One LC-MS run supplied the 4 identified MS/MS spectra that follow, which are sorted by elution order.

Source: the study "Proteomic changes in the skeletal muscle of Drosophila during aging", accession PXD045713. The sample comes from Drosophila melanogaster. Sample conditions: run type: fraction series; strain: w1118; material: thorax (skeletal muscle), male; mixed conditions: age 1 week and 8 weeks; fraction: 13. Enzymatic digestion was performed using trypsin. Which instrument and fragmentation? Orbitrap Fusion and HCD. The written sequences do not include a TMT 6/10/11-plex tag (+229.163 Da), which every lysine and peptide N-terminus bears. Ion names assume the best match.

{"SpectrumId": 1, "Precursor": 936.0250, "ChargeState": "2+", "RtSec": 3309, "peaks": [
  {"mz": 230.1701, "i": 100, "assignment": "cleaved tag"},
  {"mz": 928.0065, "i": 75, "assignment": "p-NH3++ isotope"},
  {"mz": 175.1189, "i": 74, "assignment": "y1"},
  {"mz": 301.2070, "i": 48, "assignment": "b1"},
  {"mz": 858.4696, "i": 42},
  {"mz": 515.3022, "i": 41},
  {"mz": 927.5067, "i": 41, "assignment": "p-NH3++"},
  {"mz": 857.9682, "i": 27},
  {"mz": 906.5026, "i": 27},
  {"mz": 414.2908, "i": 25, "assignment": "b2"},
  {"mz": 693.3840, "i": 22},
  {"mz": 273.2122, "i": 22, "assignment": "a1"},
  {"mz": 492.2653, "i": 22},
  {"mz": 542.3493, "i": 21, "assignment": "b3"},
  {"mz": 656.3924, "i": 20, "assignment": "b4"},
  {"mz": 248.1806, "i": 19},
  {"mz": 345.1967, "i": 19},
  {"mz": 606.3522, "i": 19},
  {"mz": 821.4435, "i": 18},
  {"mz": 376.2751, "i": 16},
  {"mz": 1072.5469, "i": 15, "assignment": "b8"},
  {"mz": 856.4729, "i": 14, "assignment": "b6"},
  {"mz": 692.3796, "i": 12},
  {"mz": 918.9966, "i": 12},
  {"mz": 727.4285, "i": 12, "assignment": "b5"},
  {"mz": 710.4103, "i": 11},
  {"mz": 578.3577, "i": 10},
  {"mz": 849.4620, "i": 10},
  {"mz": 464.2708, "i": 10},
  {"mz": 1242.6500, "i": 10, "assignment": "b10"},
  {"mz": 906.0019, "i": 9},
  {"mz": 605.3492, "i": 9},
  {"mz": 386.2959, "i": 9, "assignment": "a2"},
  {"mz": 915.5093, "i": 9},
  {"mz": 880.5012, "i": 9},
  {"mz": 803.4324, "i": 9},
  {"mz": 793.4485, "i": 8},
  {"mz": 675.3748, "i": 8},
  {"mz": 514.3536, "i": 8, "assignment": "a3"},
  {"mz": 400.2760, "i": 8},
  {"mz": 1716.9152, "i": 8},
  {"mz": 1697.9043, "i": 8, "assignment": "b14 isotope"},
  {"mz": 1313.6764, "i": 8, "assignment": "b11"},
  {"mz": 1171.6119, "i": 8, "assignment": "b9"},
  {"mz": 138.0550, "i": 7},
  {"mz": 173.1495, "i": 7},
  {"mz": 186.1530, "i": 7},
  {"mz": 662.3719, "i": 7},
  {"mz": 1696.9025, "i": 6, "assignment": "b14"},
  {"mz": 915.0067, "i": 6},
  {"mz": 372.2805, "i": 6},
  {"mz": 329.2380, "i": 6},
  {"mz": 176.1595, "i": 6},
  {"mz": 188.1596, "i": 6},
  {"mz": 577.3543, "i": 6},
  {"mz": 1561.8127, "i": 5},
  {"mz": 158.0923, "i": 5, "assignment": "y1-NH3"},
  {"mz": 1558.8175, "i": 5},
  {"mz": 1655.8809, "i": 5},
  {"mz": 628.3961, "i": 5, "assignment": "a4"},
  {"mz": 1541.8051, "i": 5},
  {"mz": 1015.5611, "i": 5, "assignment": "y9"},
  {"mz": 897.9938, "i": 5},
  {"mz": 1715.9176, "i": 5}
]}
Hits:
- ALQNAESEVAALNRR (very likely, 90%)
Mass error: +7.0 ppm

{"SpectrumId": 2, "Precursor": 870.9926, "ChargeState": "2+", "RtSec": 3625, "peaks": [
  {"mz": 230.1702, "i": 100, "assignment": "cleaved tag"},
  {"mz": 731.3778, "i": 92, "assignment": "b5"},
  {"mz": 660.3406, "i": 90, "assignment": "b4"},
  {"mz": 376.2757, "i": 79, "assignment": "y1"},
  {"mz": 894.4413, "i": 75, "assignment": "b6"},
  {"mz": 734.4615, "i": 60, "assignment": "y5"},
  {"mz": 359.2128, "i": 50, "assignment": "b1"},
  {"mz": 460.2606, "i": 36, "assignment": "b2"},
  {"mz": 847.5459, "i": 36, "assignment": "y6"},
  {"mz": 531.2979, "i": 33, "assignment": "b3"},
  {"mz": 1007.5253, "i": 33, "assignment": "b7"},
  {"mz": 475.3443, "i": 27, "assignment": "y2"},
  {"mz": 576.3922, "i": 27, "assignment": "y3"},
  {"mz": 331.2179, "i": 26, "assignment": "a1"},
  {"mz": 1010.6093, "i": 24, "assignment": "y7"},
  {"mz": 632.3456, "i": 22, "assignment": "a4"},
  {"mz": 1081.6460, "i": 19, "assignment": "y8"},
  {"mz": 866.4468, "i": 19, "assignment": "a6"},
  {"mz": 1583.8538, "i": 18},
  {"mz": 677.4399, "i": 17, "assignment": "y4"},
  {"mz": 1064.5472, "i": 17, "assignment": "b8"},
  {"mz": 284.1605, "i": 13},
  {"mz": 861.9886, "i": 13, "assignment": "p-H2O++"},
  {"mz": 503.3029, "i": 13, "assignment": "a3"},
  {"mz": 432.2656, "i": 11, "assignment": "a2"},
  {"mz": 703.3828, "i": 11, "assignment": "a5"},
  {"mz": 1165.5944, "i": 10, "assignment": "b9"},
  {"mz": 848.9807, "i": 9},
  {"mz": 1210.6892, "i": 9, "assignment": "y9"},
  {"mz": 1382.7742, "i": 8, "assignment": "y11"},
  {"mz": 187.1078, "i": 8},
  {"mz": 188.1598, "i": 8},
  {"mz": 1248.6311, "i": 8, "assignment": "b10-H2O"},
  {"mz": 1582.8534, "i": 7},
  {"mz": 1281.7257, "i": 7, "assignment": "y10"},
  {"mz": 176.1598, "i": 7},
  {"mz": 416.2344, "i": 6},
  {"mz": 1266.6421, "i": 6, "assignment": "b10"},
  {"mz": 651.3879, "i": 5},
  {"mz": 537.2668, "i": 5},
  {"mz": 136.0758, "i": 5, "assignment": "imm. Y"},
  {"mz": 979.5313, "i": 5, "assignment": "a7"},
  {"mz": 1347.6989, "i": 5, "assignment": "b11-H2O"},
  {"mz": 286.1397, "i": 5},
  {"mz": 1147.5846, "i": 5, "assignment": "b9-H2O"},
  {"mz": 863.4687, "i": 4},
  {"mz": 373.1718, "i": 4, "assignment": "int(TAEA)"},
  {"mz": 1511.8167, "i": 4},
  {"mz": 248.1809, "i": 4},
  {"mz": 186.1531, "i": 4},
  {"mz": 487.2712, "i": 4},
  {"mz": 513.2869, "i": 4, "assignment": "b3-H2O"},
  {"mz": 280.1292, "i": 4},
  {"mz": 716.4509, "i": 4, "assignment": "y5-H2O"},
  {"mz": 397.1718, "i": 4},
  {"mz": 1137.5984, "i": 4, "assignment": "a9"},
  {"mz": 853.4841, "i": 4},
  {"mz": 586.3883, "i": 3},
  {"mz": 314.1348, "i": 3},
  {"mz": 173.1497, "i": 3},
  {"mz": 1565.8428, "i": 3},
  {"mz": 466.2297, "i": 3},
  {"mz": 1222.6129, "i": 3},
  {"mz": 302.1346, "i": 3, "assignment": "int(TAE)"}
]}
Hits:
- ETAEAYLGTTVK (near certain, 99%)
Mass error: -0.3 ppm | Source protein: Heat shock protein 68 (Hsp68, O97125)

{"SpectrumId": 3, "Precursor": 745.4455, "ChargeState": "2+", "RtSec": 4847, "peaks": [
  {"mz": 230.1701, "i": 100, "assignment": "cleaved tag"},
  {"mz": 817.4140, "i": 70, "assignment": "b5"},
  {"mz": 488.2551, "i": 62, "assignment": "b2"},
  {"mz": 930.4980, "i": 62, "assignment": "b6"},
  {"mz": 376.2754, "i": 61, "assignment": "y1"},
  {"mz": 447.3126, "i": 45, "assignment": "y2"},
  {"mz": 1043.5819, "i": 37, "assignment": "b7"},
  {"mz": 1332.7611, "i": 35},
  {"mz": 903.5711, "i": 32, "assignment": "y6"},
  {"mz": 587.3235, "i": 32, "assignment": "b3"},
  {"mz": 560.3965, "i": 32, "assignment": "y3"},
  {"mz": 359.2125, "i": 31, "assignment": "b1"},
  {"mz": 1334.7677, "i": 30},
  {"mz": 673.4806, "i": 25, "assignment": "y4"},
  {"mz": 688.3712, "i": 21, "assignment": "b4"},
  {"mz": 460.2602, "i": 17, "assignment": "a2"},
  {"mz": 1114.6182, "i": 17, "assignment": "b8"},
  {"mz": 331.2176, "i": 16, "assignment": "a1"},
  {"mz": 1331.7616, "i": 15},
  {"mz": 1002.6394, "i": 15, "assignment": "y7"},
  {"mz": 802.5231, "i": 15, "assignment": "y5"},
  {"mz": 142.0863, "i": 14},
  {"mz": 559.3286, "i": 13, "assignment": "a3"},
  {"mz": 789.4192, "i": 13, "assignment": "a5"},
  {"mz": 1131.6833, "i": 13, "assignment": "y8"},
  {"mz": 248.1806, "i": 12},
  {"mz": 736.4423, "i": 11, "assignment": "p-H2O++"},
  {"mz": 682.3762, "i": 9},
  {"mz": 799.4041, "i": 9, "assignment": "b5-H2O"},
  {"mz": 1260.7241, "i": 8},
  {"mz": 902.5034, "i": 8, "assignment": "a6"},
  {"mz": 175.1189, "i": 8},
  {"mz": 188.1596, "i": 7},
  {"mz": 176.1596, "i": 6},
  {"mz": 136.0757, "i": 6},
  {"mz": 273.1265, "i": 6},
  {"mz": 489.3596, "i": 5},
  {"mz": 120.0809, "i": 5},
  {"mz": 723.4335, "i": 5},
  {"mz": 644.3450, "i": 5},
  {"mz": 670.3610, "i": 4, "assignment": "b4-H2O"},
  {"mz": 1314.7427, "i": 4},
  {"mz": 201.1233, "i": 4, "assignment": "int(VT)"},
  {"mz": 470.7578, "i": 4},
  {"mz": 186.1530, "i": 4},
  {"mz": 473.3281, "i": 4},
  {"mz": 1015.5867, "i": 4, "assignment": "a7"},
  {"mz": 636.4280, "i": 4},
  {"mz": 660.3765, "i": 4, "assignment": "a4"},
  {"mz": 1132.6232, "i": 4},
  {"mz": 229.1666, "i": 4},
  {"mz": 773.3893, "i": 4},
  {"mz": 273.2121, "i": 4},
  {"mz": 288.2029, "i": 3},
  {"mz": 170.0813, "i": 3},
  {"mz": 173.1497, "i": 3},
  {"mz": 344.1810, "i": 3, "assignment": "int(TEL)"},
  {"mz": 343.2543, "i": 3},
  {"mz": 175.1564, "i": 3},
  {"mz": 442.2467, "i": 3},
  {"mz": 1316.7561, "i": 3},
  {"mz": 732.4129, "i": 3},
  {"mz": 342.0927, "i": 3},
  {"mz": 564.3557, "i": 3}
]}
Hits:
- EEVTELLAK (near certain, 99%)
Mass error: -2.7 ppm | Source protein: Glutamate--cysteine ligase (Gclc, Q9W3K5)

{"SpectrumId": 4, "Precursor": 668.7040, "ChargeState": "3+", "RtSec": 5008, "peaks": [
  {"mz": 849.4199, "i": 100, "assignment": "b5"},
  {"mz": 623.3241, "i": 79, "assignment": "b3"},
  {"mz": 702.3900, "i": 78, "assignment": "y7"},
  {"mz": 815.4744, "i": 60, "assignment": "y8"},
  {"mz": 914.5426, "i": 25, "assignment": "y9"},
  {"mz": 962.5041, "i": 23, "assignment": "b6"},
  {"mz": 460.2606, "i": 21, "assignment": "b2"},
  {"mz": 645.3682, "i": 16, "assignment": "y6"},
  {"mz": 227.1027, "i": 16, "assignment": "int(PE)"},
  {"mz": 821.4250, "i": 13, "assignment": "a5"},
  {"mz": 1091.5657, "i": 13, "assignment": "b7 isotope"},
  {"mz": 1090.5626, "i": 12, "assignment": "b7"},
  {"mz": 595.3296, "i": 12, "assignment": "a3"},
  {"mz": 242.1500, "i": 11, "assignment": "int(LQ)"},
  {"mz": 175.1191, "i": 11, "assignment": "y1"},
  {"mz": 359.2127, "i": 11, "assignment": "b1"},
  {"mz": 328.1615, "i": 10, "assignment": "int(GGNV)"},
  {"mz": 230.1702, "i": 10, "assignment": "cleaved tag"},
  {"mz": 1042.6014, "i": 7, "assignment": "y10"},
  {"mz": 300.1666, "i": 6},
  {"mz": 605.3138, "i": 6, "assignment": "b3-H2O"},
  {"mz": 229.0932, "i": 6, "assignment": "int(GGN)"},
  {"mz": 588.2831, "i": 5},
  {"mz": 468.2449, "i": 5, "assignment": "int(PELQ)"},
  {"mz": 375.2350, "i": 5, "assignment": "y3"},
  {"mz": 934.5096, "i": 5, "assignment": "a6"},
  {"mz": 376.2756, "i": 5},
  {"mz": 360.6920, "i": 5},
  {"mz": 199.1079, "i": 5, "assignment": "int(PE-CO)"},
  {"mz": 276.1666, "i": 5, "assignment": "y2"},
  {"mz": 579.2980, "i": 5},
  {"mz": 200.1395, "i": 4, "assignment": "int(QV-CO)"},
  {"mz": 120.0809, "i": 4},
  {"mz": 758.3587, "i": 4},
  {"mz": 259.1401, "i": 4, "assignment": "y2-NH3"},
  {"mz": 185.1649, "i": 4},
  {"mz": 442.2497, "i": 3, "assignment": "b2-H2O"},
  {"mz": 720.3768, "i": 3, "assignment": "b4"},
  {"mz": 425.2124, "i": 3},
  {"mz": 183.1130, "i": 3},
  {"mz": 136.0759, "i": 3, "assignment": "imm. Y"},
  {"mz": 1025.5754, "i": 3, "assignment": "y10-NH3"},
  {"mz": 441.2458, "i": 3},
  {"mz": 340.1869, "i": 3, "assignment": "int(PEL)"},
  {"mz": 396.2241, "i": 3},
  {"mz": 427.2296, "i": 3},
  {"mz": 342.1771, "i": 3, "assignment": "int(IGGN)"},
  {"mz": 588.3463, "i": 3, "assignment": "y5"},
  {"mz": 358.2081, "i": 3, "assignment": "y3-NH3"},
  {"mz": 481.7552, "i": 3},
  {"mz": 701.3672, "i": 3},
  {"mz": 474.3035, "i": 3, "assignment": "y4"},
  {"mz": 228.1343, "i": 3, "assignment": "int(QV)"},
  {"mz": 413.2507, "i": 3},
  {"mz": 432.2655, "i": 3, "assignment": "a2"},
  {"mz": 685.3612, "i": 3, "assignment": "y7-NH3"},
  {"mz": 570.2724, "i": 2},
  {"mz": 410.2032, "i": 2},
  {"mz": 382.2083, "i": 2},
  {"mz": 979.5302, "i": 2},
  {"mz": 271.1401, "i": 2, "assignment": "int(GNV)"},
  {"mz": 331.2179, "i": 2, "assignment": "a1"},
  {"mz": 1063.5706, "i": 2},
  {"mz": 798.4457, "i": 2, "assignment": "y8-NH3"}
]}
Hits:
- ETYPELQVIGGNVVTR (near certain, 99%)
Mass error: +0.6 ppm | Source protein: Inosine-5'-monophosphate dehydrogenase (ras, Q07152)